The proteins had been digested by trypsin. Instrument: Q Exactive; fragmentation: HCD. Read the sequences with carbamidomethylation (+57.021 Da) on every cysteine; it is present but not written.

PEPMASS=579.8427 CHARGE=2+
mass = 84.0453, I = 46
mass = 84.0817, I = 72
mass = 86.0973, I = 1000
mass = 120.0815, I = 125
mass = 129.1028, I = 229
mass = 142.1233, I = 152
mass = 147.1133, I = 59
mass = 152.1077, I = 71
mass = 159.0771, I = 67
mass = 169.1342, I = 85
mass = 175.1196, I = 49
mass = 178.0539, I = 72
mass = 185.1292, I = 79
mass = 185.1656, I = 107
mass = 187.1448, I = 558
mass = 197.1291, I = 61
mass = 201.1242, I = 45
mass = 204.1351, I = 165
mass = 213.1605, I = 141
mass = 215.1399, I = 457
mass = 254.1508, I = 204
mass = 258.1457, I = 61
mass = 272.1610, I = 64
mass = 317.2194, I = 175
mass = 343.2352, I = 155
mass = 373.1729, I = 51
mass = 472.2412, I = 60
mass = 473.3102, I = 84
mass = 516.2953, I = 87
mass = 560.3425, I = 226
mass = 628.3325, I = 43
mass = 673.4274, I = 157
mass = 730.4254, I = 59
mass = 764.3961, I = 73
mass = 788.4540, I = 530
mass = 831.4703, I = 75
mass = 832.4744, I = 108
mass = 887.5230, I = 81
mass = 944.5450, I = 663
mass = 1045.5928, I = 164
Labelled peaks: 147.1133 [y1], 204.1351 [y2], 317.2194 [y3], 473.3102 [y5], 560.3425 [y6], 673.4274 [y7], 788.4540 [y8], 887.5230 [y9], 944.5450 [y10], 1045.5928 [y11], 215.1399 [b2], 272.1610 [b3], 129.1028 [y1-H2O], 197.1291 [b2-H2O], 254.1508 [b3-H2O], 187.1448 [a2], 159.0771 [internal TG], 185.1656 [internal VL-CO], 201.1242 [internal LS], 213.1605 [internal VL], 258.1457 [internal TGV], 373.1729 [internal TGVD], 84.0817 [immonium K-NH3], 86.0973 [immonium L/I]
Leading candidate: LTGVDLSGVLGK
Est. probability: 99%
Other possibilities: n/a
PTMs: none | Chemical formula: C51H91N13O17 | Explained intensity: 80% | Backbone bonds with an ion: 10 of 11 | Observed mass: 1157.671 Da | Cleavage: one end was not made by the enzyme